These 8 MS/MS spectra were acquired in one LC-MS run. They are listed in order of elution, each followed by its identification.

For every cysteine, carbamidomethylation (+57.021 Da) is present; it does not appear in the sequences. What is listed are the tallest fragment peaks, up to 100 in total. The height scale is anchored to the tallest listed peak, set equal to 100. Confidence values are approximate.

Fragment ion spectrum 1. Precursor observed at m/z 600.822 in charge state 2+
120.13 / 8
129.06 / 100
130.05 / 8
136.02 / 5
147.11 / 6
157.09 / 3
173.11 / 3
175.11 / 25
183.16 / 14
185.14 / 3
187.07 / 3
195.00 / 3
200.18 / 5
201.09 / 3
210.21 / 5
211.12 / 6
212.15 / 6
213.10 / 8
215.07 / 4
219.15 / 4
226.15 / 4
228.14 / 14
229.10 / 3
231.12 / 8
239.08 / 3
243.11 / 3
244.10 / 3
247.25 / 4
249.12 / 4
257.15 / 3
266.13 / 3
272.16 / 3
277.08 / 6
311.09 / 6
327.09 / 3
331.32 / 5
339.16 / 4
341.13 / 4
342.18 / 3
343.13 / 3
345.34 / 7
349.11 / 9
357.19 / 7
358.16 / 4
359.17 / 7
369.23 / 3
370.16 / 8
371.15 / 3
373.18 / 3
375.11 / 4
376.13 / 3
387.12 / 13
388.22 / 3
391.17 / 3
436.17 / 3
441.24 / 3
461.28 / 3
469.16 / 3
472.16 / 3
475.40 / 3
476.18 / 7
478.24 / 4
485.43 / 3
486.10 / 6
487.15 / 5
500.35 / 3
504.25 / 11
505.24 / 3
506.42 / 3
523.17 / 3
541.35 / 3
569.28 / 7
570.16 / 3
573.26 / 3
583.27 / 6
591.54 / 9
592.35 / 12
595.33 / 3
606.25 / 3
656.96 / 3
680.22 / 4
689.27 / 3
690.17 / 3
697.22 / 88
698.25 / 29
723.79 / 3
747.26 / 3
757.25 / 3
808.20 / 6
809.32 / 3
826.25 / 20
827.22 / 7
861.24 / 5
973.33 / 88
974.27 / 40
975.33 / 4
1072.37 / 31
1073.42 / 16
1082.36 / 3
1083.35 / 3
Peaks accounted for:
- y1, 175.11
- y3, 387.12
- y6, 697.22
- y6²⁺, 349.11
- y7, 826.25
- y8, 973.33
- y9, 1072.37
- b2, 228.14
- b3, 375.11
- b4, 504.25
- y4-NH3, 469.16
- b2-NH3, 211.12
- b3-H2O, 357.19
- a4, 476.18
- precursor-H2O²⁺, 591.54
- imm F, 120.13
- y3 iso1, 388.22
- b4 iso1, 505.24
- y7 iso1, 827.22
- y8 iso1, 974.27
- y9 iso1, 1073.42
Proposed sequence: KVFEPNVPDR
Certainty: firm, 99%
Cleavages seen: 6 of 9; Measured neutral mass: 1199.629 Da

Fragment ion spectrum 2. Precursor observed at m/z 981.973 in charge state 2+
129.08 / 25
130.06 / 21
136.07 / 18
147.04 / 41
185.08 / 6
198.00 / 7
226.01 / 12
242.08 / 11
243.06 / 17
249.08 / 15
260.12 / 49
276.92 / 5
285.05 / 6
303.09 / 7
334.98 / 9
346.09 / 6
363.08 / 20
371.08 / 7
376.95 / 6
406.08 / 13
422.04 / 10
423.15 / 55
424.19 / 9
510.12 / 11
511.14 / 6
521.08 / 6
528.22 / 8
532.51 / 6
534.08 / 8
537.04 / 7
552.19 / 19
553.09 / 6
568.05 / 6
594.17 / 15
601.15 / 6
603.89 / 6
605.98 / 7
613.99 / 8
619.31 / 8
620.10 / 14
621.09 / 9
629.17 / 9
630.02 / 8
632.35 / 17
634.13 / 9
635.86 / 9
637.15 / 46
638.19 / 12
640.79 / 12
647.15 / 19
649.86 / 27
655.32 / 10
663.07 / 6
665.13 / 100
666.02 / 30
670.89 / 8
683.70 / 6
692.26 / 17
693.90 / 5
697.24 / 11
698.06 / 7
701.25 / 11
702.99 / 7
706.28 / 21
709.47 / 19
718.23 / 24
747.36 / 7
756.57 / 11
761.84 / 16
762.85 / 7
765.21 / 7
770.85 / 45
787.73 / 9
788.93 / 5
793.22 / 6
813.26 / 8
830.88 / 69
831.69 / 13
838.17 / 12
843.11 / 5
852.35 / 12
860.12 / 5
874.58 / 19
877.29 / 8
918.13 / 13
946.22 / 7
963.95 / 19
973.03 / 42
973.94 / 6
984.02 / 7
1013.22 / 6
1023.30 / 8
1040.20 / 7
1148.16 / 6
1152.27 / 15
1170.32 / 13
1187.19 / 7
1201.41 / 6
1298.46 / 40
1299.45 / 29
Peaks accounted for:
- y1, 147.04
- y2, 260.12
- y3, 423.15
- y4, 552.19
- y6, 793.22
- y9, 1201.41
- y9²⁺, 601.15
- y11²⁺, 718.23
- y13²⁺, 830.88
- y14²⁺, 874.58
- y15²⁺, 918.13
- b4, 303.09
- b6, 528.22
- b7, 665.13
- b10, 1023.30
- b11, 1170.32
- b13²⁺, 706.28
- b14²⁺, 770.85
- b15²⁺, 852.35
- y2-H2O, 242.08
- y2-NH3, 243.06
- y3-NH3, 406.08
- b3-H2O, 198.00
- b4-H2O, 285.05
- b6-H2O, 510.12
- b7-H2O, 647.15
- a7, 637.15
- b2 or y1-H2O, 129.08
- y10²⁺ or b12²⁺, 649.86
- y10 or b12, 1298.46
- precursor-H2O²⁺, 973.03
- imm Y, 136.07
- y3 iso1, 424.19
- y4 iso1, 553.09
- b7 iso1, 666.02
Proposed sequence: AGSSPQHPCTFQLEYLK
Certainty: firm, 99%
Cleavages seen: 12 of 16; Measured neutral mass: 1961.931 Da

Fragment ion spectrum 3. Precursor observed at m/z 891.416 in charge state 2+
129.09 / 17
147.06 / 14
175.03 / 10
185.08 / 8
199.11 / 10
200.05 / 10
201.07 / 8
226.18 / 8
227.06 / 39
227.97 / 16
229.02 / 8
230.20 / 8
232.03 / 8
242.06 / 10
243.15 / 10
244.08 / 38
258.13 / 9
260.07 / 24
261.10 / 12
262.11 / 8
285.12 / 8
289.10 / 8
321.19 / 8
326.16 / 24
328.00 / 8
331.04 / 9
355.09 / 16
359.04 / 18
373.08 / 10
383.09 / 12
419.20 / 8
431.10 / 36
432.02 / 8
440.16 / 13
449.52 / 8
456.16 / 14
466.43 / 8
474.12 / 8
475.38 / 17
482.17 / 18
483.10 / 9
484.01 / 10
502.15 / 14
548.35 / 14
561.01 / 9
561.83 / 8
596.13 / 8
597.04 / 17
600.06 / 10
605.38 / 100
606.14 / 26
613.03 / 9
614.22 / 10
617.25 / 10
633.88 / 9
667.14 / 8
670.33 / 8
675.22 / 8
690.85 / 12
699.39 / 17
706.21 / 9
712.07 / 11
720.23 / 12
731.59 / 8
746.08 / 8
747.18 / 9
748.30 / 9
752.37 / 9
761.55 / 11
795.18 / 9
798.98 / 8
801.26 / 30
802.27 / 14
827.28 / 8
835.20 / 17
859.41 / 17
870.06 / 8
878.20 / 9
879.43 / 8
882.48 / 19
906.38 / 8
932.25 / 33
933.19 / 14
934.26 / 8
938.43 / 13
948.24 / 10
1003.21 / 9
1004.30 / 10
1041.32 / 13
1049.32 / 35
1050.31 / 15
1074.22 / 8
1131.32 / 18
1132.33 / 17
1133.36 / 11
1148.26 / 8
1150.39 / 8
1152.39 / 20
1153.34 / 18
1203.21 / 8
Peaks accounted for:
- y1, 147.06
- y3, 321.19
- y5, 548.35
- y7, 720.23
- y8, 835.20
- y9, 948.24
- y10, 1049.32
- y11, 1148.26
- b4, 359.04
- b5, 474.12
- b5-H2O, 456.16
- a4, 331.04
- precursor-H2O²⁺, 882.48
- y10 iso1, 1050.31
Proposed sequence: STGLDCVTLDGDQVSSK
Certainty: good, 90%
Cleavages seen: 10 of 16; Measured neutral mass: 1780.817 Da

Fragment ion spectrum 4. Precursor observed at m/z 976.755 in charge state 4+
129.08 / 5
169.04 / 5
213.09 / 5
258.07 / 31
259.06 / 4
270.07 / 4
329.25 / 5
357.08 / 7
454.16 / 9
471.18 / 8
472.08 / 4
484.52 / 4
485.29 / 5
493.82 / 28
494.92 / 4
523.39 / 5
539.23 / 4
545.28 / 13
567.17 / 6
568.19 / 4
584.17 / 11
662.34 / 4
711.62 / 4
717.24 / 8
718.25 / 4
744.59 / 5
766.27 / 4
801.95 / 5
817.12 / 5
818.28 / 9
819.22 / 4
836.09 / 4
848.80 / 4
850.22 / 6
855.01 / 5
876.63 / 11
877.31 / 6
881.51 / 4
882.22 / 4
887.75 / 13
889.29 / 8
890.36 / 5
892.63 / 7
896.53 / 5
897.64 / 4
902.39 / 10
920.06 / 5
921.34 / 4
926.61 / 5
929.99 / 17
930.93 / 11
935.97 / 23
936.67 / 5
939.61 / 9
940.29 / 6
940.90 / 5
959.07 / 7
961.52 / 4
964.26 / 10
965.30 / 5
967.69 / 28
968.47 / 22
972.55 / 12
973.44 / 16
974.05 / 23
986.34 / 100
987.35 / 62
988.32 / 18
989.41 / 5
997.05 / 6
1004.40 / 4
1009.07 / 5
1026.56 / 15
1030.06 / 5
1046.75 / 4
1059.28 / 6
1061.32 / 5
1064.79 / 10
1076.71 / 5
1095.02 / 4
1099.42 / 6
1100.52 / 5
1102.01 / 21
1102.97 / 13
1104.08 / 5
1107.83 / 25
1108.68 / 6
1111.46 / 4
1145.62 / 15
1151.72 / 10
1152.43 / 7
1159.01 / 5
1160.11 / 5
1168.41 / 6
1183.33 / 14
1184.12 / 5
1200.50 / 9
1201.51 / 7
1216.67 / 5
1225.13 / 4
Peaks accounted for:
- y5, 545.28
- y7, 717.24
- y8, 818.28
- y9, 889.29
- y10, 986.34
- y10²⁺, 493.82
- y11, 1099.42
- y12, 1200.50
- y17²⁺, 876.63
- y19²⁺, 1009.07
- y21²⁺, 1102.01
- y22²⁺, 1151.72
- y30³⁺, 1064.79
- y31³⁺, 1107.83
- y33³⁺, 1183.33
- b3, 258.07
- b4, 357.08
- b5, 471.18
- b6, 584.17
- b25³⁺, 902.39
- b27³⁺, 973.44
- b5-NH3, 454.16
- y7 iso1, 718.25
- y8 iso1, 819.22
- y9 iso1, 890.36
- y10 iso1, 987.35
- y11 iso1, 1100.52
- y12 iso1, 1201.51
Proposed sequence: SGIVNIEDSGDKCQVVSVHKPGFHLTIPATGDVVTAR
Certainty: firm, 99%
Cleavages seen: 16 of 36; Measured neutral mass: 3902.991 Da

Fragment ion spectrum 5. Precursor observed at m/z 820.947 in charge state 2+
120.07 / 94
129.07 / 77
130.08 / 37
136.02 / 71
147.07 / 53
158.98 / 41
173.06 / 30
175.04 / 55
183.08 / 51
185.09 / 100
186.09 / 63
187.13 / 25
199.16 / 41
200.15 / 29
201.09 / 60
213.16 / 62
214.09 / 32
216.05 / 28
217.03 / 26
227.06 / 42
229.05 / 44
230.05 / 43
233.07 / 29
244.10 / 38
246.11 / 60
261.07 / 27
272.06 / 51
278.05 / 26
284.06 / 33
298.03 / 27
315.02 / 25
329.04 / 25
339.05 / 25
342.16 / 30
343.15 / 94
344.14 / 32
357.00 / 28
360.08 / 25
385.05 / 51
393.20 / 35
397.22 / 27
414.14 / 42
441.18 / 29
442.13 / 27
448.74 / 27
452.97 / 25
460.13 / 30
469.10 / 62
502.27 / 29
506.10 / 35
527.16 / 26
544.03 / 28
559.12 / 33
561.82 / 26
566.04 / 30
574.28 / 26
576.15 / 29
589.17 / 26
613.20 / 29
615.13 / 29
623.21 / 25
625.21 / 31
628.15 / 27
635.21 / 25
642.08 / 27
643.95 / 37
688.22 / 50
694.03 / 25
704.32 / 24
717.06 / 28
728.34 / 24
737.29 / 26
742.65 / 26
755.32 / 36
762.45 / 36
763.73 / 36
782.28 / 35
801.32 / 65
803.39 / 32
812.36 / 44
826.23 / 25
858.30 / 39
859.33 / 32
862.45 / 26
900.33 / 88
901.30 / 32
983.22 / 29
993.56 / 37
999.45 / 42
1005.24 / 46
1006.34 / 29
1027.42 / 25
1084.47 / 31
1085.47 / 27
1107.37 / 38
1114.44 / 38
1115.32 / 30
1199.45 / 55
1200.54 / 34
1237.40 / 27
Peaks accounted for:
- y1, 175.04
- y2, 246.11
- y4, 460.13
- y5, 559.12
- y6, 688.22
- y7, 801.32
- y8, 900.33
- y9, 999.45
- y10, 1114.44
- b2, 213.16
- b3, 342.16
- b5, 527.16
- b6, 642.08
- b6-NH3, 625.21
- a2, 185.09
- y8 iso1, 901.30
- y10 iso1, 1115.32
Proposed sequence: VIENADVVLEVVDAR
Certainty: firm, 99%
Cleavages seen: 11 of 14; Measured neutral mass: 1639.879 Da

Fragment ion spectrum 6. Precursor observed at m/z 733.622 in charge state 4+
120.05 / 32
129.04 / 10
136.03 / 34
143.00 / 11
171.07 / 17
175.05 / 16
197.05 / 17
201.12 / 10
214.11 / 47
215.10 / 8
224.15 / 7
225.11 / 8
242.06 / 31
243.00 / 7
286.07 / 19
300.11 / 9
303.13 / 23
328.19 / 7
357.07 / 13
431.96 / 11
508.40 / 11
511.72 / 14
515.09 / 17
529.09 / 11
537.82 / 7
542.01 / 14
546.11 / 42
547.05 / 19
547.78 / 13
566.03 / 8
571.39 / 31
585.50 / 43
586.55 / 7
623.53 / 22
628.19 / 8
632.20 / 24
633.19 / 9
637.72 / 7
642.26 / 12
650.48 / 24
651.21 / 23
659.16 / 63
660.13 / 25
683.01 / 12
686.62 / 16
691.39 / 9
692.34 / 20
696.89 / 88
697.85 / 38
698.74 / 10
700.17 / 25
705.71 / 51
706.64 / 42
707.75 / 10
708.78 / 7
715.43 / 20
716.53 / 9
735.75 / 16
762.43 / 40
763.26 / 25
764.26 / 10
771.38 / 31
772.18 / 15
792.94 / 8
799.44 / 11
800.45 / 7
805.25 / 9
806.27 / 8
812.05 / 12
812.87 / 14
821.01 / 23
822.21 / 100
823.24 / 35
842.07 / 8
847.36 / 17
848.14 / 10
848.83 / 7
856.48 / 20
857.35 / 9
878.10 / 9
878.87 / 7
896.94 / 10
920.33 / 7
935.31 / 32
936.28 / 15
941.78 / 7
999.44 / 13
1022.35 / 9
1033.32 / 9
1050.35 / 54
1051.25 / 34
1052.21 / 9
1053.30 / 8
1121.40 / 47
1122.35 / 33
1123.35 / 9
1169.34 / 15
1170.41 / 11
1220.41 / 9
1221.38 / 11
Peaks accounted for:
- y1, 175.05
- y2, 303.13
- y3, 431.96
- y4, 546.11
- y5, 659.16
- y6, 822.21
- y7, 935.31
- y8, 1050.35
- y9, 1121.40
- y10, 1220.41
- b2, 242.06
- b12²⁺, 632.20
- b13²⁺, 705.71
- b14²⁺, 771.38
- b15²⁺, 821.01
- b16²⁺, 856.48
- b18²⁺, 941.78
- y4-NH3, 529.09
- y6-NH3, 805.25
- y8-NH3, 1033.32
- b13-H2O²⁺, 696.89
- b14-H2O²⁺, 762.43
- b16-H2O²⁺, 847.36
- a2, 214.11
- imm F, 120.05
- imm Y, 136.03
- y4 iso1, 547.05
- y5 iso1, 660.13
- y6 iso1, 823.24
- y7 iso1, 936.28
- y8 iso1, 1051.25
- y9 iso1, 1122.35
Proposed sequence: QLPMVGPHFAANFMVAVADLYLNEQR
Certainty: firm, 99%
Cleavages seen: 15 of 25; Measured neutral mass: 2930.459 Da

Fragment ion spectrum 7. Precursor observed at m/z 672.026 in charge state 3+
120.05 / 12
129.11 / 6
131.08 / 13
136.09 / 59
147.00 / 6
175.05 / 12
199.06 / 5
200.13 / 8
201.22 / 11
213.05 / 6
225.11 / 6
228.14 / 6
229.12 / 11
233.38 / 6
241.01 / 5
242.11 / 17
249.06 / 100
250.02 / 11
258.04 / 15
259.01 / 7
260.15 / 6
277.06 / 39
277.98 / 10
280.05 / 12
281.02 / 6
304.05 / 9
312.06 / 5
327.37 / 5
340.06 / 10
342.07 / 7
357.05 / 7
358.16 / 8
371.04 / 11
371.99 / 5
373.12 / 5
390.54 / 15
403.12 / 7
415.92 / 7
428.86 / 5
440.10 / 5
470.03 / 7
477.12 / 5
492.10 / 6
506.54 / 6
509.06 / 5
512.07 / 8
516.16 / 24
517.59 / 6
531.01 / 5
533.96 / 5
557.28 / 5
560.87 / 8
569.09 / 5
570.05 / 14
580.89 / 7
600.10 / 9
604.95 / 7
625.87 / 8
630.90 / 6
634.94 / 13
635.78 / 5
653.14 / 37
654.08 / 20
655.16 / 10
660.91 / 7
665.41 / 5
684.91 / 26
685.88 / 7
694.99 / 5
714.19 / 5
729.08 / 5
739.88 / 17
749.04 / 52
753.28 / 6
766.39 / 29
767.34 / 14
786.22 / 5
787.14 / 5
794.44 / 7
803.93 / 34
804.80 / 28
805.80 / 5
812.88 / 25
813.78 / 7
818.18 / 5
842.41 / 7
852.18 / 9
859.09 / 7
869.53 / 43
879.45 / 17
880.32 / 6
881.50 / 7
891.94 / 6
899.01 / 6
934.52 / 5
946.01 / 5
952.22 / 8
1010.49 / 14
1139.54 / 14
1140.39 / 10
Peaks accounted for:
- y1, 175.05
- y2, 304.05
- y3, 403.12
- y4, 516.16
- y5, 653.14
- y6, 766.39
- y7, 879.45
- y8, 1010.49
- y9, 1139.54
- y9²⁺, 570.05
- y10²⁺, 634.94
- y12²⁺, 749.04
- y13²⁺, 812.88
- y14²⁺, 869.53
- b2, 277.06
- y10-H2O²⁺, 625.87
- y12-H2O²⁺, 739.88
- y13-H2O²⁺, 803.93
- a2, 249.06
- imm Y, 136.09
- y5 iso1, 654.08
- y6 iso1, 767.34
- y7 iso1, 880.32
- y9 iso1, 1140.39
Proposed sequence: LYLQEVEEMLLHLVER
Certainty: firm, 99%
Cleavages seen: 13 of 15; Measured neutral mass: 2013.056 Da

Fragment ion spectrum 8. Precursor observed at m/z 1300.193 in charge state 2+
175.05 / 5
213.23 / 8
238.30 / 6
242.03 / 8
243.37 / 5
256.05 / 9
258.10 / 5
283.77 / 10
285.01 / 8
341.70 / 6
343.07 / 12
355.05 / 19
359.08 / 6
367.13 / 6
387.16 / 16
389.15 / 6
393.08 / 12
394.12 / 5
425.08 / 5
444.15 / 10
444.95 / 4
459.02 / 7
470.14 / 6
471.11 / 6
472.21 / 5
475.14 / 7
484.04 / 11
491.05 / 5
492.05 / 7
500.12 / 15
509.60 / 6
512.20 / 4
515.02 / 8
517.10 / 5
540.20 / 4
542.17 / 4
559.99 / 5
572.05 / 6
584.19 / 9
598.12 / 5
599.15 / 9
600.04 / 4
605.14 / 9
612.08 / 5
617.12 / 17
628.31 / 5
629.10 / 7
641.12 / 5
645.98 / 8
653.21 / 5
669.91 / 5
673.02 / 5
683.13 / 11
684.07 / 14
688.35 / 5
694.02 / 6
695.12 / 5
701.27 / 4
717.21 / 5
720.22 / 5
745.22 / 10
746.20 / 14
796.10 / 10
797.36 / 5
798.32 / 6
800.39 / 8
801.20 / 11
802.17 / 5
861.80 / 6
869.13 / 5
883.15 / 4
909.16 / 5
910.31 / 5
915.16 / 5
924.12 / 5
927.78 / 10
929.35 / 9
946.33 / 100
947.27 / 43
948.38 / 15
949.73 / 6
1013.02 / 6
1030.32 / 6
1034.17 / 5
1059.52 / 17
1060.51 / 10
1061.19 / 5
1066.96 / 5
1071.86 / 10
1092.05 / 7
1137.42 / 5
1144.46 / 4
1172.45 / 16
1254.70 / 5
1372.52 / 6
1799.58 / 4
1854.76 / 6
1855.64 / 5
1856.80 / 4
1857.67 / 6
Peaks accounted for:
- y1, 175.05
- y3, 393.08
- y4, 492.05
- y5, 605.14
- y8, 946.33
- y9, 1059.52
- y10, 1172.45
- y16, 1854.76
- y16²⁺, 927.78
- b4, 470.14
- b5, 617.12
- b7, 745.22
- y4-NH3, 475.14
- y6-NH3, 701.27
- y8-NH3, 929.35
- b5-H2O, 599.15
- a7, 717.21
- b5-H2O iso1, 600.04
- y8 iso1, 947.27
- y9 iso1, 1060.51
- y16 iso1, 1855.64
Proposed sequence: LVEQFGAPWAEQAIIPMILVMSR
Certainty: firm, 98%
Cleavages seen: 10 of 22; Measured neutral mass: 2598.371 Da

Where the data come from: Species in the dataset: Drosophila melanogaster and Homo sapiens. Proteolytic enzyme: trypsin. The measurements were made on Orbitrap Fusion. Fragment tolerance: 0.5 m/z.